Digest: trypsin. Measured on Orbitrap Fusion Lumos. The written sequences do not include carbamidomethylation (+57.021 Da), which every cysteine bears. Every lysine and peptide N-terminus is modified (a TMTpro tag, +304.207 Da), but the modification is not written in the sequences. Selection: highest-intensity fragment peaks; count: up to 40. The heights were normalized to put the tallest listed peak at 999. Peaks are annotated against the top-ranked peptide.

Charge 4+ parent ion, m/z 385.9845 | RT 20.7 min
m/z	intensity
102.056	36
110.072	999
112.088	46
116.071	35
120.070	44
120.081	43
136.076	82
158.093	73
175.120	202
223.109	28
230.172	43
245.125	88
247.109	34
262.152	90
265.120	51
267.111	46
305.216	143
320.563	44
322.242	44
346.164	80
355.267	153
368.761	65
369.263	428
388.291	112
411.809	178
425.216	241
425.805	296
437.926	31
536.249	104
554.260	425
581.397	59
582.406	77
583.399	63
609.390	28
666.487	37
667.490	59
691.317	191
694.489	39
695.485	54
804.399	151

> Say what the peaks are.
{"imm(E)": 102.06, "imm(H)": 110.07, "imm(R-NH3)": 112.09, "imm(Y)": 136.08, "y1-NH3+": 158.09, "y1+": 175.12, "y2-NH3+": 245.13, "y2+": 262.15, "internal HE": 267.11, "cleaved tag": 305.22, "y5++": 346.16, "b1++": 369.26, "y3+": 425.22, "b2++": 425.81, "y4-H2O+": 536.25, "y4+": 554.26, "y5+": 691.32, "y6+": 804.40}

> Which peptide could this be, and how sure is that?
KLHEYSR (prob. 0.99)